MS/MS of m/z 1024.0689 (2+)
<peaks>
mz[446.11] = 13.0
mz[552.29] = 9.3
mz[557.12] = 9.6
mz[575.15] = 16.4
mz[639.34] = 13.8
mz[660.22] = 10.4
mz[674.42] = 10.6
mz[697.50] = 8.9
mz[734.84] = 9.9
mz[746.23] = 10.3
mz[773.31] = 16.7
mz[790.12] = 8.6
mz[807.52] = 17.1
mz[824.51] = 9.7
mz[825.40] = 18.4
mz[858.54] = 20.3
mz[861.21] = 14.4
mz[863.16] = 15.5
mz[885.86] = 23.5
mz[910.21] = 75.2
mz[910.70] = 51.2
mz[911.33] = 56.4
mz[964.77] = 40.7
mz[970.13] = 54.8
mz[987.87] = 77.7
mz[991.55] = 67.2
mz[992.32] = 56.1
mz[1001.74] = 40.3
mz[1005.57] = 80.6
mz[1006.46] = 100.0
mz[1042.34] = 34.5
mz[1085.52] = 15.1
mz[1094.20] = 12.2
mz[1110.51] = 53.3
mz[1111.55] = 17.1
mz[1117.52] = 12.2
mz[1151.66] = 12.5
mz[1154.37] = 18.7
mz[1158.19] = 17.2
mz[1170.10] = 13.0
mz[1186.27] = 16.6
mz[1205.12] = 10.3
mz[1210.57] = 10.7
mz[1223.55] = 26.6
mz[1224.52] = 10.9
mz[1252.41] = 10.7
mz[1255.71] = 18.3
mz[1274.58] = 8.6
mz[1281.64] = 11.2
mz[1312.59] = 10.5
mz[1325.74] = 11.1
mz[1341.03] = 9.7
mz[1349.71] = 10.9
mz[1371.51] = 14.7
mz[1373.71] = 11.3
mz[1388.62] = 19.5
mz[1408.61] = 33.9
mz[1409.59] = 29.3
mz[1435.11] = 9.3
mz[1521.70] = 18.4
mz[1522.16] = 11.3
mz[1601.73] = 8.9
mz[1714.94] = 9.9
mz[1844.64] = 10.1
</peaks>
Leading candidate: LAIEVLGQLSSYVVELEGK (99%)
Chemical formula: C93H155N21O30
Theoretical neutral mass: 2046.1249 Da
Precursor mass error: -0.8 ppm
Bond coverage: 9 of 18
Protein match: Clustered mitochondria protein 1 (CLU1, Q03690)
Neutral mass: 2046.123 Da
Annotated peaks:
mz,ion
446.11,y(4)
557.12,y(5)-18
575.15,y(5)
639.34,b(6)
674.42,y(6)
773.31,y(7)
807.52,b(8)-17
824.51,b(8)
1006.46,b(10)-18 or y(9)-17
1110.51,y(10)
1223.55,y(11)
1224.52,y(11) isotope
1274.58,b(12)
1373.71,b(13)
1408.61,y(13)
1409.59,y(13) isotope
1521.70,y(14)
1601.73,b(15)
1714.94,b(16)

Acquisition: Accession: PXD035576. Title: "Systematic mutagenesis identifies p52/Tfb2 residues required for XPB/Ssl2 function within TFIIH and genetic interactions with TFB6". Species sampled: Saccharomyces cerevisiae. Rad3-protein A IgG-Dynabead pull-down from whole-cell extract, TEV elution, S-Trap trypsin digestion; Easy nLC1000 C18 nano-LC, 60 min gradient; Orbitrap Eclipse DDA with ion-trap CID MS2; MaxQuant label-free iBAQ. The sample was digested using trypsin. MS used: Orbitrap Eclipse. Fragments were measured at unit resolution, so match them within 0.5 m/z.